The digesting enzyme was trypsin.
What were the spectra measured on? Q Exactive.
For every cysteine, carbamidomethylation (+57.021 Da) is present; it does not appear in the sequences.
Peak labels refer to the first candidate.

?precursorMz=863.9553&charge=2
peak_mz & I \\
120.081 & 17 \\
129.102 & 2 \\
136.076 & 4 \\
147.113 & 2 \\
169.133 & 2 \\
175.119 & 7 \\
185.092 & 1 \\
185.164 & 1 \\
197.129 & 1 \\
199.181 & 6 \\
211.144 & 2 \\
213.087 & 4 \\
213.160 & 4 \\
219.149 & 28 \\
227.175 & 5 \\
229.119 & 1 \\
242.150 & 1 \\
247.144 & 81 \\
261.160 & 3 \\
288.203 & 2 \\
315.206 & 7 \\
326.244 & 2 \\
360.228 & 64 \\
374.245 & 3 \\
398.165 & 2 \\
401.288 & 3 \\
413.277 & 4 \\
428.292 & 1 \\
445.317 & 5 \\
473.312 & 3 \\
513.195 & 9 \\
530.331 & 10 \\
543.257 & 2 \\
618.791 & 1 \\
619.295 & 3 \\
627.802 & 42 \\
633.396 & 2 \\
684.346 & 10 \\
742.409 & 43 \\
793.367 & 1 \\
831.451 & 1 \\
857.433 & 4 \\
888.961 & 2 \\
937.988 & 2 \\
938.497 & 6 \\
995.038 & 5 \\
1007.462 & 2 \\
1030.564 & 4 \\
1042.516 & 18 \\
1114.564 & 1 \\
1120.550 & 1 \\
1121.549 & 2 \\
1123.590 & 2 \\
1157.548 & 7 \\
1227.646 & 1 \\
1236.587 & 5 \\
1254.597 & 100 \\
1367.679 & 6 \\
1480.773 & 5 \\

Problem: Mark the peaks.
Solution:
  175.119 y1
  288.203 y2
  401.288 y3
  530.331 y4
  857.433 y7
  1042.516 y9
  1157.548 y10
  1254.597 y11
  627.802 y11²⁺
  1367.679 y12
  684.346 y12²⁺
  1480.773 y13
  247.144 b2
  360.228 b3
  473.312 b4
  742.409 b7
  1236.587 y11-H2O
  618.791 y11-H2O²⁺
  619.295 y11-NH3²⁺
  219.149 a2
  445.317 a4
  185.092 int. PD-CO
  185.164 int. VL-CO
  199.181 int. LL-CO
  211.144 int. LP
  213.087 int. PD
  213.160 int. VL
  227.175 int. LL
  326.244 int. VLL
  398.165 int. PDGQ
  513.195 int. PDGQD
  120.081 F immonium

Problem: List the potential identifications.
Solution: FVLLPDGQDPDELLR
Match probability: 99%
Close rivals: none in contention

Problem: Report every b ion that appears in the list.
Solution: b2, b3, b4 and b7.